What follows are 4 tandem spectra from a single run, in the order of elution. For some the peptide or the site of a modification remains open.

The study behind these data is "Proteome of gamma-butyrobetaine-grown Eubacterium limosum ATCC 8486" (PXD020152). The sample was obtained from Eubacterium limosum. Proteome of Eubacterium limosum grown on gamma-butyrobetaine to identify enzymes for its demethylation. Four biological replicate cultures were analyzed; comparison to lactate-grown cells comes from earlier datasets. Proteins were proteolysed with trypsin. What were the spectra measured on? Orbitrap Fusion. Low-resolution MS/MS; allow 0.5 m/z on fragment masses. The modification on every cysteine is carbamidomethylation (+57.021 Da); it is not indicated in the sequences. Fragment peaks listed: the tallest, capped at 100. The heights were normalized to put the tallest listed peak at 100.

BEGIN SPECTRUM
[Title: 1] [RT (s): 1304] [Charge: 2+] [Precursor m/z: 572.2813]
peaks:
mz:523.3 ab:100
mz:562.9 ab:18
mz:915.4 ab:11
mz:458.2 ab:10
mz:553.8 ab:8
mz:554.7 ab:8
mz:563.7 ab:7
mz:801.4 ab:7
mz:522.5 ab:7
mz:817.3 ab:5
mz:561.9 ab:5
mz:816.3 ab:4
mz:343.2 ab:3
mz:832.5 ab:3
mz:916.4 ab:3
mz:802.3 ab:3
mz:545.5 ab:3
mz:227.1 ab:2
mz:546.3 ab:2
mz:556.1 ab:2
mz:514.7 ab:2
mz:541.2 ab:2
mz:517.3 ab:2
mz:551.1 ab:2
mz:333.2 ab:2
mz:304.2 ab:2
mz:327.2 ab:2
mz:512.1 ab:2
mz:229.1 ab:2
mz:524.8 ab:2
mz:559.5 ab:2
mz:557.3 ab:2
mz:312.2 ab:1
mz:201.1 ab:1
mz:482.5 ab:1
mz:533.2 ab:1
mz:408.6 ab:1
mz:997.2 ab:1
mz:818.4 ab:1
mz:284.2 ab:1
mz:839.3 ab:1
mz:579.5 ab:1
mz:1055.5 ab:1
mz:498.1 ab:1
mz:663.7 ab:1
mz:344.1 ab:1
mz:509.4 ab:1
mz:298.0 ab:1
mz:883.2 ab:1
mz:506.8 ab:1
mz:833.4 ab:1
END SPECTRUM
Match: VENPELEQ[Deamidated]GK
Est. probability: 0.95
Other contenders: n/a
Annotation: 801.4 is y7, 915.4 is y8 +N, 458.2 is y8(2+), 343.2 is b3 +VEN, 562.9 is precursor-18(2+), 802.3 is y7 iso1, 916.4 is y8 iso1

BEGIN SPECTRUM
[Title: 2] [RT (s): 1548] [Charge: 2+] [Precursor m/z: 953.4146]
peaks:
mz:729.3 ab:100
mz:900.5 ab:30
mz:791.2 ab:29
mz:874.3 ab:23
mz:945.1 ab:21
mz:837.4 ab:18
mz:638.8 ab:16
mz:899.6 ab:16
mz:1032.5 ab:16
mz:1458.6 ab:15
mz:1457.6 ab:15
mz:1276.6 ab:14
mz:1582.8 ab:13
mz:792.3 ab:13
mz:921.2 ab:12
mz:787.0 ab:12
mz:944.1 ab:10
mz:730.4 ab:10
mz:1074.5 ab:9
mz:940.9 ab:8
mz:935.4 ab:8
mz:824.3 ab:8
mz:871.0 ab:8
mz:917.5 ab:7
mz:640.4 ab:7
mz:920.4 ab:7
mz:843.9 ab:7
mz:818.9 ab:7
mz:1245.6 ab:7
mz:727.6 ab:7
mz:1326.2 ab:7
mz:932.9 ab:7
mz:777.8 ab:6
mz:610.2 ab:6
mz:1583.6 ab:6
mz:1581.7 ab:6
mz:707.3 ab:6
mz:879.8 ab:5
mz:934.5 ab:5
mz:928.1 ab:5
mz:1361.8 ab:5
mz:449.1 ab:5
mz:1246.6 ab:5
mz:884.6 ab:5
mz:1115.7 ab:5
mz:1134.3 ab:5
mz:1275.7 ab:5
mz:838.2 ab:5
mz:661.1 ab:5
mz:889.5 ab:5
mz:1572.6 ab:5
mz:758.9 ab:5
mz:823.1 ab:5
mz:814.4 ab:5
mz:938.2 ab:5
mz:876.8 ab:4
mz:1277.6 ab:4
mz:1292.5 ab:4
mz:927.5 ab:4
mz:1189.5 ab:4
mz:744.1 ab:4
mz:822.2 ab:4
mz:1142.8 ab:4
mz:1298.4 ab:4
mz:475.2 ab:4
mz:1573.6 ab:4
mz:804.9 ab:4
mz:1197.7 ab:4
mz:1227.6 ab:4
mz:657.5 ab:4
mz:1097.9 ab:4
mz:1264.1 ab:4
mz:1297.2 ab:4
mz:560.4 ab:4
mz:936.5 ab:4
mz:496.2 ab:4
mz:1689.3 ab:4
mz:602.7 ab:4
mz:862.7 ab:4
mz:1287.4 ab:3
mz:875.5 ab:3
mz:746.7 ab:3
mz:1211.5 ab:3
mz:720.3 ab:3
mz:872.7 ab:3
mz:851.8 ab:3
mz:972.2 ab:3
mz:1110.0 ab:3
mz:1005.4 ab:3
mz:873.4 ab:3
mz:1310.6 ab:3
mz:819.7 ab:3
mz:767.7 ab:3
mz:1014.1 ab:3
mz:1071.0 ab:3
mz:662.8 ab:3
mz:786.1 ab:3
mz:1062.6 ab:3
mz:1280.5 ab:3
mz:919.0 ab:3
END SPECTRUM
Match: TMTDPN[Deamidated]GNTVTYNYDAK
Est. probability: 0.65
Other contenders: TMTDPNGN[Deamidated]TVTYNYDAK 0.35
Annotation for the leading candidate: 496.2 is y4, 610.2 is y5 +N, 874.3 is y7 +TY, 1074.5 is y9 +TV, 1245.6 is y11 +GN, 1457.6 is y13 +PN[Deamidated], 729.3 is y13(2+), 1572.6 is y14 +D, 787.0 is y14(2+), 837.4 is y15(2+) +T, 449.1 is b4, 1032.5 is b10, 1227.6 is y11-18, 814.4 is b8-18, 944.1 is precursor-18(2+), 1246.6 is y11 iso1, 1458.6 is y13 iso1

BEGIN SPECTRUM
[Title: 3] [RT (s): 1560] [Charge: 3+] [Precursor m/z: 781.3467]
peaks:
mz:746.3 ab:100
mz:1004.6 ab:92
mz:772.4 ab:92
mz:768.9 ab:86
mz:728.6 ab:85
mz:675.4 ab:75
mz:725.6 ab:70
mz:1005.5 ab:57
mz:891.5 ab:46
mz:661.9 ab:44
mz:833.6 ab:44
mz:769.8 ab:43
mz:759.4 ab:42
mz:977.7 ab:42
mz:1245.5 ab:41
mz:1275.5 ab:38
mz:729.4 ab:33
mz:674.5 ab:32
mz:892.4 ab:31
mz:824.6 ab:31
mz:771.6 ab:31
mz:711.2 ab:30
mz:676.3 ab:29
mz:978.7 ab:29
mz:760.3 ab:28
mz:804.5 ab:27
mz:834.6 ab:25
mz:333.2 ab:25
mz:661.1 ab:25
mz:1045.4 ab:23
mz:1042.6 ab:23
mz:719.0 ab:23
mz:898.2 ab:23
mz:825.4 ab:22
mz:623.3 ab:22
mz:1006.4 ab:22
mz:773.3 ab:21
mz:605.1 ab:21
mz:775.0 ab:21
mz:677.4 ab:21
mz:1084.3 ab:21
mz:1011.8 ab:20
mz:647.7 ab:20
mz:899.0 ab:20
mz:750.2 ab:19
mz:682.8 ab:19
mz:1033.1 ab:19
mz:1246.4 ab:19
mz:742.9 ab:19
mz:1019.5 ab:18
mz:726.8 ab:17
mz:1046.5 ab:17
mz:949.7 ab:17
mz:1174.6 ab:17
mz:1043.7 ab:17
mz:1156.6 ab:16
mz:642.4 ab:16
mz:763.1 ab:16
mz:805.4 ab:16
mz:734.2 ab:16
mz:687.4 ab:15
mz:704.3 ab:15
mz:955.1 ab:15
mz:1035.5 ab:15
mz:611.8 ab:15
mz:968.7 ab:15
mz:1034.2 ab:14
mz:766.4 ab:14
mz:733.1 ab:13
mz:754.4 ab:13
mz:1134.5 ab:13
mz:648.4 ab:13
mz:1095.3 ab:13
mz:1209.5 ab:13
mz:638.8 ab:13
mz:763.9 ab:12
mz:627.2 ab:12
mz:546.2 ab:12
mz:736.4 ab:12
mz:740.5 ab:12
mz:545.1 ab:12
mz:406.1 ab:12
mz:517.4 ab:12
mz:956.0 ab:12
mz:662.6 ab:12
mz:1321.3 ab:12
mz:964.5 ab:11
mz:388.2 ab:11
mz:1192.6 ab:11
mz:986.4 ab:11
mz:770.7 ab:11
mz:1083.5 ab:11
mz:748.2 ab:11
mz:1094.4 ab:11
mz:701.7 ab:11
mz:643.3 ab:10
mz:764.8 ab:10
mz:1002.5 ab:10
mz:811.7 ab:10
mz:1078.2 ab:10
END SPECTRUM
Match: DAAEGCDGRFEIQSEENVGTR as its M+2 isotope
Est. probability: 0.99
Other contenders: n/a
Annotation: 333.2 is y3 +GTR, 546.2 is y5 +NV, 675.4 is y6 +E, 804.5 is y7 +E, 891.5 is y8 +S, 1019.5 is y9 +Q, 811.7 is y14(2+), 977.7 is y17(2+) +GCD, 725.6 is b13(2+), 768.9 is b14(2+) +S, 833.6 is b15(2+) +E, 898.2 is b16(2+) +E, 955.1 is b17(2+) +N, 1004.6 is b18(2+) +V, 1083.5 is b20(2+) +GT, 1033.1 is b19(2+) or y18-18(2+), 676.3 is y6 iso1, 805.4 is y7 iso1, 892.4 is y8 iso1

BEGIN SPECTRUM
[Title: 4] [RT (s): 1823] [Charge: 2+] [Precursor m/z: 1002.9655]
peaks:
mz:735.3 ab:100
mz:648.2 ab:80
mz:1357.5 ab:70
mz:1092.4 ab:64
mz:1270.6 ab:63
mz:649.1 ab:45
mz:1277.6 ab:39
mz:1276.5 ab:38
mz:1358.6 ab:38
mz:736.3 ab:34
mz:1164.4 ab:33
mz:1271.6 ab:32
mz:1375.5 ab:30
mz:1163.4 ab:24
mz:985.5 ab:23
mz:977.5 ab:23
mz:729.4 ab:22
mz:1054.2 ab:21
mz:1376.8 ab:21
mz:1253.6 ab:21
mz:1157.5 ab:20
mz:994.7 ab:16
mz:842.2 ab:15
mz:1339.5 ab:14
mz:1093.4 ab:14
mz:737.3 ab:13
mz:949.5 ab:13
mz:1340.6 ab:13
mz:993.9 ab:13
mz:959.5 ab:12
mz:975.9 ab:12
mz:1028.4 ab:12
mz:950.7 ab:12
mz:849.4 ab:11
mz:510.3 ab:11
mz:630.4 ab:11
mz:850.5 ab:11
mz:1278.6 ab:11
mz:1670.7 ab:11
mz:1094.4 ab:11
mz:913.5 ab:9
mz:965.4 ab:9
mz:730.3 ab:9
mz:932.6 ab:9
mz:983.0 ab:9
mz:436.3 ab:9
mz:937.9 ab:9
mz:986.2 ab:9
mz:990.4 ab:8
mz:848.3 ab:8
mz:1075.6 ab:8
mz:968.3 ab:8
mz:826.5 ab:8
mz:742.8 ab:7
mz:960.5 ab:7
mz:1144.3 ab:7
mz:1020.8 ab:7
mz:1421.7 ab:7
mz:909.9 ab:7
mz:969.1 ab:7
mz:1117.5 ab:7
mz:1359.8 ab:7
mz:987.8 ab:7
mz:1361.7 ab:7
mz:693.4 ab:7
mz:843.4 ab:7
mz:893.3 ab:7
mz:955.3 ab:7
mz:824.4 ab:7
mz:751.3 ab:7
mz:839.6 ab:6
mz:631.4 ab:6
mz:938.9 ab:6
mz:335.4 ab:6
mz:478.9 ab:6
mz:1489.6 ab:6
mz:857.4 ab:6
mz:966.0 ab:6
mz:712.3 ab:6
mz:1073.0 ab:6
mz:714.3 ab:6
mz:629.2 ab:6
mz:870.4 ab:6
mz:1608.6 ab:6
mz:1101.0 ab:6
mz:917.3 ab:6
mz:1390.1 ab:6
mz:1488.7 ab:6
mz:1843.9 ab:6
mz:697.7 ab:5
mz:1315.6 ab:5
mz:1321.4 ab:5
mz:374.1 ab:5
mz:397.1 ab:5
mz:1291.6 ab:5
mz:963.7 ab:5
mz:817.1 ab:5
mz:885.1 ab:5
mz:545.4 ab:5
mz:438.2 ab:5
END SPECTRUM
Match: TN[Deamidated]DGQIVLADEISPDTCR
Est. probability: 0.65
Other contenders: TNDGQ[Deamidated]IVLADEISPDTCR 0.25
Annotation for the leading candidate: 436.3 is y3 +TCR, 648.2 is y5 +PD, 735.3 is y6 +S, 848.3 is y7 +I, 977.5 is y8 +E, 1092.4 is y9 +D, 1163.4 is y10 +A, 1276.5 is y11 +L, 1375.5 is y12 +V, 1488.7 is y13 +I, 729.4 is b7, 842.2 is b8 +L, 913.5 is b9 +A, 1028.4 is b10 +D, 1157.5 is b11 +E, 1270.6 is b12 +I, 1357.5 is b13 +S, 1670.7 is b16 +PDT, 959.5 is y8-18, 712.3 is b7-17, 824.4 is b8-18, 1253.6 is b12-17, 1339.5 is b13-18, 993.9 is precursor-18(2+), 730.3 is b7 iso1, 736.3 is y6 iso1, 843.4 is b8 iso1, 1093.4 is y9 iso1, 1271.6 is b12 iso1, 1277.6 is y11 iso1, 1358.6 is b13 iso1, 1489.6 is y13 iso1